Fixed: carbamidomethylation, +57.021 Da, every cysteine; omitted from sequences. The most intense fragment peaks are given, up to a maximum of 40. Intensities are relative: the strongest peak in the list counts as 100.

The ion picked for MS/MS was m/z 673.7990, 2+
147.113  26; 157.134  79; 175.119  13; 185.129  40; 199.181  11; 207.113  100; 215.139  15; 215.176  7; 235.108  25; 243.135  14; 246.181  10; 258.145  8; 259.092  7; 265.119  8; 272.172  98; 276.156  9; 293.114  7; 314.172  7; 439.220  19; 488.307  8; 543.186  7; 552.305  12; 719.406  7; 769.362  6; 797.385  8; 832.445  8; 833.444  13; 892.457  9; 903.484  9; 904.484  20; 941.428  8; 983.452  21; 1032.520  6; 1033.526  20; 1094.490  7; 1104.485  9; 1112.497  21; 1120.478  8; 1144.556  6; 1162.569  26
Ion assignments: 147.113 -> y1; 207.113 -> a2; 235.108 -> b2; 258.145 -> y2-H2O; 276.156 -> y2; 439.220 -> y3; 552.305 -> y4; 797.385 -> y6; 983.452 -> y8; 1094.490 -> y9-H2O; 1112.497 -> y9
Shortlist:
- AYEGENMLYEK	confident
Elemental formula: C59H87N13O21S | Calculated monoisotopic mass: 1345.5860 Da | Precursor mass error: -1.9 ppm | Share of listed intensity explained: 34% | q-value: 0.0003 | Taxon: Bombyx mori | Stretches of unproven order: A1-Y2, G4-E5, N6-M7
Another precursor seems to contribute: ALEEANTELEVK, charge 2, m/z 673.35; its peaks: 185.129 -> b2; 246.181 -> y2; 314.172 -> b3; 488.307 -> y4; 832.445 -> y7; 903.484 -> y8; 1032.520 -> y9

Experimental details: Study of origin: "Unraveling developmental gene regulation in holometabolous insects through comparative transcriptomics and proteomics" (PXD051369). Source species: Bombyx mori. Sample conditions: material: whole animal; time: egg, freshly laid (white); stage: egg. Enzymatic digestion was performed using trypsin. Tandem mass spectra were obtained on Orbitrap Exploris 480 by means of HCD fragmentation.